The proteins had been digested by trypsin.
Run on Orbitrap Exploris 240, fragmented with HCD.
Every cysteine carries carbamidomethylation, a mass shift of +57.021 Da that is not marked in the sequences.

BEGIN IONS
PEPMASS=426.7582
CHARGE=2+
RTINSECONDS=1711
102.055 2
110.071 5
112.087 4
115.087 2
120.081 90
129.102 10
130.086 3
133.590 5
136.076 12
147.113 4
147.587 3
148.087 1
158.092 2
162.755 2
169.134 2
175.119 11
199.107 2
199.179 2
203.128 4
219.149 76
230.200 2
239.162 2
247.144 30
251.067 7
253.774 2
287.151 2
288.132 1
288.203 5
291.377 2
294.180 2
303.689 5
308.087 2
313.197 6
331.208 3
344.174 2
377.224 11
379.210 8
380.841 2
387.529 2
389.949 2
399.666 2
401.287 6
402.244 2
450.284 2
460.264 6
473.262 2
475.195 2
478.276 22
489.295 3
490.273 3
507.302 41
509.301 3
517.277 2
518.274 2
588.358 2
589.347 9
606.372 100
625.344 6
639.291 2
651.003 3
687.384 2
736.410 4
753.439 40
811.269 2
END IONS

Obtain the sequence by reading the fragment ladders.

The precursor m/z of 426.7582 at charge 2+ translates to a neutral mass of 851.502 Da.

y ions read from the C-terminal end; the starting point is water plus a proton (19.018):
y1 147.113: +128.095 = K
y2 294.180: +147.067 = F
y3 450.284: +156.104 = R
y4 507.302: +57.018 = G
y5 606.372: +99.070 = V
y6 753.439: +147.067 = F
Delta (MH+ - last y): 99.07 = V

The peptide comes out as VFVGRFK, calculated mass 851.502 Da.

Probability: 0.99
Marked peaks: 606.372 is y(5); 120.081 is F immonium; 219.149 is a(2); 507.302 is y(4); 753.439 is y(6); 247.144 is b(2); 377.224 is y(6) 2+; 129.102 is y(1)-H2O; 589.347 is y(5)-NH3; 313.197 is int VGR; 460.264 is int FVGR; 303.689 is y(5) 2+; 147.113 is y(1); 112.087 is R-NH3 immonium; 736.410 is y(6)-NH3; 490.273 is y(4)-NH3; 130.086 is y(1)-NH3; 489.295 is y(4)-H2O; 294.180 is y(2); 450.284 is y(3)